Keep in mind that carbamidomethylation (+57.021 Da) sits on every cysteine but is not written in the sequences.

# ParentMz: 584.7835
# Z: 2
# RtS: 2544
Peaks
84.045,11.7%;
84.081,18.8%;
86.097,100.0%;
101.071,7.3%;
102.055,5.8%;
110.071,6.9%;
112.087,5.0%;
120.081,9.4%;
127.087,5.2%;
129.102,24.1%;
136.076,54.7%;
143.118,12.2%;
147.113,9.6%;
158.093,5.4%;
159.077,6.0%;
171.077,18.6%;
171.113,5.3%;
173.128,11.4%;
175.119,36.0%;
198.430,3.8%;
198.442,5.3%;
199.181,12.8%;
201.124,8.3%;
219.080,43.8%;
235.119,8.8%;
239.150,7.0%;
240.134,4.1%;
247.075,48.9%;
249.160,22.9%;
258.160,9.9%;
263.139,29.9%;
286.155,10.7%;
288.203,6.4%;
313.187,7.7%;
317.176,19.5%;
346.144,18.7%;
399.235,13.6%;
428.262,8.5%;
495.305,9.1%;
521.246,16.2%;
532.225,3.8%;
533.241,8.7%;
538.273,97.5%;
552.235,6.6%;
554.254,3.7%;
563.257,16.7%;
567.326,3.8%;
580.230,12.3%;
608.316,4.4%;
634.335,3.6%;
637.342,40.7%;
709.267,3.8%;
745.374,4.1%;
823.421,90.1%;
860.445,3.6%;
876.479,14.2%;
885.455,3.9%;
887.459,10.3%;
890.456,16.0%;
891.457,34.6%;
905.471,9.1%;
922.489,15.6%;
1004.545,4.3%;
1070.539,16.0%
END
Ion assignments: 175.119 [y1 +R], 538.273 [y4 +PHE], 637.342 [y5 +V], 823.421 [y6 +W], 922.489 [y7 +V], 247.075 [b2 +DM], 346.144 [b3 +V], 532.225 [b4 +W], 158.093 [y1-NH3], 286.155 [y2-H2O], 521.246 [y4-NH3], 905.471 [y7-NH3], 219.080 [a2], 235.119 [int. PH], 84.045 [immonium E-H2O], 102.055 [immonium E], 110.071 [immonium H], 112.087 [immonium R-NH3]
Proposed peptides:
1) DMVWVPHER: secure, 99%
Chemical formula: C52H77N15O14S
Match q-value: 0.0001
Observed mass: 1167.552 Da
Order not fixed by the main ion series: D1-M2, P6-E8

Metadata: The origin of the sample is Schistosoma mansoni. Protein cleavage by trypsin.